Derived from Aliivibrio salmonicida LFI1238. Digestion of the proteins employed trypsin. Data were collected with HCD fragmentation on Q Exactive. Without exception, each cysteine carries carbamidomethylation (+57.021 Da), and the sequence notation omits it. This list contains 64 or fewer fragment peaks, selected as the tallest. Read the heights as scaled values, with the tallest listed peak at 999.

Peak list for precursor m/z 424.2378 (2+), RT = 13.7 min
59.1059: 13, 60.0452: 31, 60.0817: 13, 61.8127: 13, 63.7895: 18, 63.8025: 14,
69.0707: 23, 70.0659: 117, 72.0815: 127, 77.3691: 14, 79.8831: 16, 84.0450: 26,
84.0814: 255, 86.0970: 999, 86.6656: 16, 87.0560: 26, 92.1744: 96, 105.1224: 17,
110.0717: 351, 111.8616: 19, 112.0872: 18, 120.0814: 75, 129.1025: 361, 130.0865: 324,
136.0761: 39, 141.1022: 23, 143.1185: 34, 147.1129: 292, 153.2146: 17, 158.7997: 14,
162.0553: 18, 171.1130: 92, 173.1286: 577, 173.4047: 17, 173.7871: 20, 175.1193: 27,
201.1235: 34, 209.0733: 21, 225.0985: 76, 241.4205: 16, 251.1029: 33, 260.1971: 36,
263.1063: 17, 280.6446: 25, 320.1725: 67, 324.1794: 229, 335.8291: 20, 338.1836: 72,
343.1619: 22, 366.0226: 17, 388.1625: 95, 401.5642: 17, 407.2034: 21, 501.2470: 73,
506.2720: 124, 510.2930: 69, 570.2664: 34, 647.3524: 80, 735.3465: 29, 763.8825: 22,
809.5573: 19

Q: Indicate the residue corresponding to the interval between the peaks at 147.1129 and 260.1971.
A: The peaks are 113.0842 apart, matching leucine or isoleucine (L/I) with residue mass 113.0841.

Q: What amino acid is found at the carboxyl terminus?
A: Lysine (K).

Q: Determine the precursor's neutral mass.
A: With 1.00728 as the proton mass, (m/z − 1.00728) × 2 = 846.461 Da.

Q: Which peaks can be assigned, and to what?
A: 147.1129 -> y1 +K | 260.1971 -> y2 +I | 510.2930 -> y4 +SY | 647.3524 -> y5 +H | 324.1794 -> y5++ | 201.1235 -> b2 +SL | 338.1836 -> b3 +H | 129.1025 -> y1-H2O | 130.0865 -> y1-NH3 | 320.1725 -> b3-H2O | 407.2034 -> b4-H2O | 570.2664 -> b5-H2O | 60.0452 -> a1 | 173.1286 -> a2 | 225.0985 -> internal HS | 251.1029 -> internal SY | 388.1625 -> internal HSY | 501.2470 -> internal LHSY | 84.0814 -> imm K-NH3 | 86.0970 -> imm L/I | 110.0717 -> imm H | 136.0761 -> imm Y

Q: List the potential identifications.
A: SLHSYIK, probability 90%

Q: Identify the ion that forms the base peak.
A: The signal at m/z 86.0970 corresponds to imm L/I, namely the immonium ion of leucine or isoleucine.